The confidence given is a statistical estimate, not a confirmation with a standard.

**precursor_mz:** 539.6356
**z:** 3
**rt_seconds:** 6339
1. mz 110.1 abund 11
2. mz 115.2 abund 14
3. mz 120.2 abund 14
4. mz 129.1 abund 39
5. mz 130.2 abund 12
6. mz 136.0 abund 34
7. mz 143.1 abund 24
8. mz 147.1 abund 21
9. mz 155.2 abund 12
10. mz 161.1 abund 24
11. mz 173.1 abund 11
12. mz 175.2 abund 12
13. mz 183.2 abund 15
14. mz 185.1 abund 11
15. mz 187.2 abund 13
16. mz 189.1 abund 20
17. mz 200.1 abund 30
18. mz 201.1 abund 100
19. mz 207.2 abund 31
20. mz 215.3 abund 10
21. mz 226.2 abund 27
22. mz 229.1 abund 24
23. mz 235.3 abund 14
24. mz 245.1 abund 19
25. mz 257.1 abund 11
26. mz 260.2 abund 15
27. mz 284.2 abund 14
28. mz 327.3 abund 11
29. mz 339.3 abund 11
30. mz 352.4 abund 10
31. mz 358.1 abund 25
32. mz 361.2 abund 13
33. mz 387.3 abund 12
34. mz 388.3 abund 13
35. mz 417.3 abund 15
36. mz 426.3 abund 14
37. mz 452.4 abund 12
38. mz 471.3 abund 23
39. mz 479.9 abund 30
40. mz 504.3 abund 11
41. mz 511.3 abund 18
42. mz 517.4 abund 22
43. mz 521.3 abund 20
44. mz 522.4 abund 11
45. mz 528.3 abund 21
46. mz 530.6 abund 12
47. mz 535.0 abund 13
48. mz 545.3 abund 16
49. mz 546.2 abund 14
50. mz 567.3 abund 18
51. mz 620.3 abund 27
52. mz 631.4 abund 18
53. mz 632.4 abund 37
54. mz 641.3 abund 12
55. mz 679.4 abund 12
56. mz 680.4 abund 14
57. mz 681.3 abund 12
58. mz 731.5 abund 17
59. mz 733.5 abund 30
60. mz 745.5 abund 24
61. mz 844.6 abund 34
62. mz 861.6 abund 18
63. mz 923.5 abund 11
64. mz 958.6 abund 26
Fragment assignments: 147.1 y1 +K, 260.2 y2 +L, 620.3 y5 +FNV, 733.5 y6 +L, 861.6 y7 +Q, 958.6 y8 +P, 479.9 y8++, 189.1 b2 +TS, 417.3 b4 +LD, 679.4 b12++, 129.1 y1-H2O, 284.2 b3-H2O, 161.1 a2, 120.2 imm(F)
Best candidate: TSLDELPQLFNVLK
Est. probability: 99%
Alternatives: none
Calculated monoisotopic mass: 1615.8821 Da; Mass error: +1.8 ppm; Intensity explained: 25%; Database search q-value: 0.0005; Measured neutral mass: 1615.885 Da; Order taken from the database: T1-S2, L3-D4, E5-L6, F10-V12

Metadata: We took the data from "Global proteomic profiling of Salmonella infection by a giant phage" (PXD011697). Organism: Salmonella phage SPN3US. The sample: material: cells; medium: M9CA medium with glucose. Protease for the digest: trypsin. Note that the instrument was Orbitrap Fusion Lumos. Fragment m/z values are accurate only to about 0.5.